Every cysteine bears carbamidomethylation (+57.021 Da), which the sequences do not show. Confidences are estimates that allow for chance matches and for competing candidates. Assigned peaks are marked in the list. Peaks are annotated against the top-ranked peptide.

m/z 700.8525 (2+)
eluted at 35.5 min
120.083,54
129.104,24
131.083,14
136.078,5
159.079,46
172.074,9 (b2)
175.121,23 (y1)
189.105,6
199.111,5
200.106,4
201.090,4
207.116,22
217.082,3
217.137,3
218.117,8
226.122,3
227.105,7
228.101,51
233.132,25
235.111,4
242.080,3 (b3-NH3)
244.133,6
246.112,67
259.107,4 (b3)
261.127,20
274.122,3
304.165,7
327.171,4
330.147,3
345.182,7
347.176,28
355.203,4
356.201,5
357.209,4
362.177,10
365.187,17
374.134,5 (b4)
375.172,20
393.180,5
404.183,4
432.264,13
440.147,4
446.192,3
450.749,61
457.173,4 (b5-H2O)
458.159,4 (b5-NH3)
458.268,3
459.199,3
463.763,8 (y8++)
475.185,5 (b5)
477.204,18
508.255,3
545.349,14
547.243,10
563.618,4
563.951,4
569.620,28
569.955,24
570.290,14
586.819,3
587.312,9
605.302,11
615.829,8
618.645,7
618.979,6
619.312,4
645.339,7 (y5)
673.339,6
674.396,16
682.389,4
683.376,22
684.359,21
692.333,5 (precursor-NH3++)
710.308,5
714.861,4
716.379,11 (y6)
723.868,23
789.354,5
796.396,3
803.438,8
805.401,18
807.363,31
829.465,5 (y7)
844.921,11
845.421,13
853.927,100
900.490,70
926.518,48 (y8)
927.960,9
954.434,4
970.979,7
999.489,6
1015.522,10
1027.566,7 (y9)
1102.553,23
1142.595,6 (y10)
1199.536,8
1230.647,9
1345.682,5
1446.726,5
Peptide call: NGSDTPLANENIR
Match confidence: 90%
Lower-ranked matches: n/a
PTMs: none
Formula: C56H93N19O23
Monoisotopic mass: 1399.6692 Da
Share of listed intensity explained: 11%
Backbone bonds with an ion: 8 of 12
Observed mass: 1399.690 Da
Order taken from the database: N1-G2, N9-I12

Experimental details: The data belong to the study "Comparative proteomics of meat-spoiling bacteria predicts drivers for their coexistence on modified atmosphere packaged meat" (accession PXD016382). Proteolysis was carried out with trypsin. Spectra were recorded on Q Exactive HF-X using HCD fragmentation.